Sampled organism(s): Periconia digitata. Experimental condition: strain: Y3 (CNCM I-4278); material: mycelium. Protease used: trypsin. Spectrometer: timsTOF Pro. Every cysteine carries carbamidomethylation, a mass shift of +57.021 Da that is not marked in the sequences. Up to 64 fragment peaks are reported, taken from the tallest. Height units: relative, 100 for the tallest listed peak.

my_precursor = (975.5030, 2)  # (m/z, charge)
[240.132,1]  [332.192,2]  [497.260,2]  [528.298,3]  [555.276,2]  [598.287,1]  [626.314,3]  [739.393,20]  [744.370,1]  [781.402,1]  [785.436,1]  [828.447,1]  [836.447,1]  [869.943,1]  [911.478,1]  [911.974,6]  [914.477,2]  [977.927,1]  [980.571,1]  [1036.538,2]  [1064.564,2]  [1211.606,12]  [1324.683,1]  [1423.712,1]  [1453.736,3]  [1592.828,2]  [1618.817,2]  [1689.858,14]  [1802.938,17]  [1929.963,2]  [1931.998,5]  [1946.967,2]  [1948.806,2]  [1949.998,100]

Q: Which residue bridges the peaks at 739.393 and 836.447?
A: gap=97.054; residue=proline (P); residue mass=97.053

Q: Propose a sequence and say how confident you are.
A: GAPTAVELPEAEKEPVAIE - high, 99%

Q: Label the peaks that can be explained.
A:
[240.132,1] [n/a]  [332.192,2] [n/a]  [497.260,2] [n/a]  [528.298,3] [y5]  [555.276,2] [int. PEAEK]  [598.287,1] [n/a]  [626.314,3] [b7]  [739.393,20] [b8]  [744.370,1] [n/a]  [781.402,1] [n/a]  [785.436,1] [y7]  [828.447,1] [n/a]  [836.447,1] [b9]  [869.943,1] [n/a]  [911.478,1] [y17^2]  [911.974,6] [n/a]  [914.477,2] [y8]  [977.927,1] [n/a]  [980.571,1] [n/a]  [1036.538,2] [b11]  [1064.564,2] [n/a]  [1211.606,12] [y11]  [1324.683,1] [y12]  [1423.712,1] [n/a]  [1453.736,3] [y13]  [1592.828,2] [n/a]  [1618.817,2] [b16]  [1689.858,14] [b17]  [1802.938,17] [b18]  [1929.963,2] [n/a]  [1931.998,5] [n/a]  [1946.967,2] [n/a]  [1948.806,2] [n/a]  [1949.998,100] [precursor]

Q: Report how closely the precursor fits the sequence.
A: Error -4.0 ppm vs. calculated m/z 975.5069.

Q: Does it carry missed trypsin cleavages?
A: The sequence shows 1: after K13.

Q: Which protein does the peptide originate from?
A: Mucin-7 (PDIGIT_LOCUS8812, A0A9W4UIQ4), residues 733 to 751.

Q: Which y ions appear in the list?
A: y5, y7, y8, y11, y12, y13 and y17.